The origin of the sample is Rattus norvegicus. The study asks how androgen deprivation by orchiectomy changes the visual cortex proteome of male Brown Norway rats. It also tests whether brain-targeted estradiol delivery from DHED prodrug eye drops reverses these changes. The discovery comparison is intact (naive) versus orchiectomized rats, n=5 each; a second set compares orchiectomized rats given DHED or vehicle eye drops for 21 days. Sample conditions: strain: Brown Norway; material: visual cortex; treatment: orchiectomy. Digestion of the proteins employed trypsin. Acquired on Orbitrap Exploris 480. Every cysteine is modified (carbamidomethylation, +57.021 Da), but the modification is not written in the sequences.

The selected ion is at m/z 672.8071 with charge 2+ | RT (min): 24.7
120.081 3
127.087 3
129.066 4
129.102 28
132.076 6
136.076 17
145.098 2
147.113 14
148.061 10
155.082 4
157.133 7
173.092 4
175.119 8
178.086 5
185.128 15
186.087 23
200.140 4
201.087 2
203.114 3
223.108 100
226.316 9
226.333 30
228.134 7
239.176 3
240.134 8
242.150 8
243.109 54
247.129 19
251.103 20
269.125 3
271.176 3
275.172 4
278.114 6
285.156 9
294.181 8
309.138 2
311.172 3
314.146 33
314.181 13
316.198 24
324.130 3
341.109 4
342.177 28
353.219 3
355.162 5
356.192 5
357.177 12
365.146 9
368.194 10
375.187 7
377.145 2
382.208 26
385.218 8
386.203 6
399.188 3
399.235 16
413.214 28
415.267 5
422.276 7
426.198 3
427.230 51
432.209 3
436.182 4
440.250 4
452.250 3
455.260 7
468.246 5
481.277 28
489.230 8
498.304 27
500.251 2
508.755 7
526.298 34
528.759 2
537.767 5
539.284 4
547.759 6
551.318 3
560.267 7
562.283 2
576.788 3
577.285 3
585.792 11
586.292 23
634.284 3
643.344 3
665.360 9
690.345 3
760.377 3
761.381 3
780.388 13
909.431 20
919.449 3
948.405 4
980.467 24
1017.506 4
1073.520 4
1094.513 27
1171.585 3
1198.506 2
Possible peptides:
#1 SYNAEDNEKFK - 99%
Modified residues: none
Monoisotopic mass: 1343.5994 Da
Explained intensity: 29%
Bonds covered: 9 of 10
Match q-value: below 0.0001
Order taken from the database: S1-Y2
Annotated peaks:
  223.108 a2
  129.102 y1-H2O
  1094.513 y9
  980.467 y8
  909.431 y7
  251.103 b2
  136.076 imm(Y)
  147.113 y1
  780.388 y6
  365.146 b3
  665.360 y5
  294.181 y2
  422.276 y3
  547.759 y9++
  436.182 b4
  120.081 imm(F)
  551.318 y4
  1198.506 b10